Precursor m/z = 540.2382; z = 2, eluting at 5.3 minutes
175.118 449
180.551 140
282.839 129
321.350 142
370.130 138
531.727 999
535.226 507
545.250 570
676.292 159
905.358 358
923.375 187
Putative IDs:
1) RC(+71.04)VDMNDR (70%)
2) none of these (30%)
Assignments: 531.727 (prec-NH3++), 545.250 (b4), 535.226 (y4), 175.118 (y1), 905.358 (b7), 923.375 (y7), 676.292 (b5)

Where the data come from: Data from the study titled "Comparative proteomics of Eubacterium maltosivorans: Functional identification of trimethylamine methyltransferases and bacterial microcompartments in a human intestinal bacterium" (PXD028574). This sample is of Eubacterium maltosivorans origin. Experimental condition: material: cells; medium: basal medium with 2.5 g/L peptone and 2.5 g/L yeast extract; treatment: carnitine; dose: 20 mM; time: late exponential phase. Proteolysis: trypsin. Precursors were fragmented using HCD; instrument: Orbitrap Exploris 480.